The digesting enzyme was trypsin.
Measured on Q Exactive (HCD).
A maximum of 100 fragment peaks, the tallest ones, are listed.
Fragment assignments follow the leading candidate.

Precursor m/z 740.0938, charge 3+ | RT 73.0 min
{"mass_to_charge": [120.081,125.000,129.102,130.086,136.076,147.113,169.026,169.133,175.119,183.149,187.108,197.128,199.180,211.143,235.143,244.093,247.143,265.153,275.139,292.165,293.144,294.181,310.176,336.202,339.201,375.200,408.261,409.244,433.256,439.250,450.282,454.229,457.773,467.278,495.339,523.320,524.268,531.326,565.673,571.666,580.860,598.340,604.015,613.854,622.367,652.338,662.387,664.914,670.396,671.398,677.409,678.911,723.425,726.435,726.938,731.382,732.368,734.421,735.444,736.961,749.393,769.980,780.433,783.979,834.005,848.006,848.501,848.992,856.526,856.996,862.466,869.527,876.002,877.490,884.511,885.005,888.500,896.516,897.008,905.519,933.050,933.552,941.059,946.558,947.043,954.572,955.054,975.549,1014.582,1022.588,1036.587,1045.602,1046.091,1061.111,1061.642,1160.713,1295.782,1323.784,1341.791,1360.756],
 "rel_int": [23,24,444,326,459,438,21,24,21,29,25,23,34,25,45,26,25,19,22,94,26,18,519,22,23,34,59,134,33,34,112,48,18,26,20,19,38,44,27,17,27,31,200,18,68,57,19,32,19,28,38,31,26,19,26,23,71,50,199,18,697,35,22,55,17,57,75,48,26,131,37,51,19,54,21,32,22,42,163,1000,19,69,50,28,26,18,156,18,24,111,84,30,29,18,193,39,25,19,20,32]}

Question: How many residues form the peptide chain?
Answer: Number of residues: 19.

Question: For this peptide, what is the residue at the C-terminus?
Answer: Lysine (K)

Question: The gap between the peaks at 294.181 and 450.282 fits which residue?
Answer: The peaks are 156.101 apart, matching arginine (R) with residue mass 156.101.

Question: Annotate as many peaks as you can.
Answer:
* 129.102 = y1-H2O
* 130.086 = y1-NH3
* 136.076 = immonium Y
* 147.113 = y1
* 169.133 = int(PV-CO)
* 183.149 = int(PL-CO)
* 197.128 = int(PV)
* 211.143 = int(PL)
* 244.093 = int(QD)
* 292.165 = y2-H2O
* 294.181 = b3
* 310.176 = y2
* 339.201 = int(PLQ)
* 375.200 = b7++
* 409.244 = y3
* 433.256 = b4-NH3
* 439.250 = b8++
* 450.282 = b4
* 454.229 = int(PLQD)
* 495.339 = int(KPLR)
* 524.268 = y4
* 613.854 = b11-NH3++
* 622.367 = b11++
* 652.338 = int(PVRPSD)
* 662.387 = y11-H2O++
* 670.396 = b12-NH3++
* 671.398 = y11++
* 678.911 = b12++
* 726.435 = y12-H2O++
* 726.938 = y12-NH3++
* 731.382 = b7-H2O
* 732.368 = b7-NH3
* 734.421 = p-NH3+++
* 735.444 = y12++
* 749.393 = b7
* 783.979 = b14++
* 848.006 = b15++
* 848.501 = b15++ 13C
* 862.466 = y7
* 876.002 = y15-H2O++
* 877.490 = b8
* 885.005 = y15++
* 896.516 = b16-H2O++
* 897.008 = b16-NH3++
* 905.519 = b16++
* 955.054 = b17++
* 975.549 = y8
* 1036.587 = b18++
* 1061.111 = y18++
* 1323.784 = y11-H2O
* 1341.791 = y11

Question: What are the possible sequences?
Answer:
1. PPVRPSDKPLRLPLQDVYK (0.99)

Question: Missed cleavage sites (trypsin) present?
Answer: 1 skipped, after R11.

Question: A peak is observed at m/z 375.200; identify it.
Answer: At m/z 375.200: b7++, corresponding to the first 7 residues (PPVRPSD), charge 2+.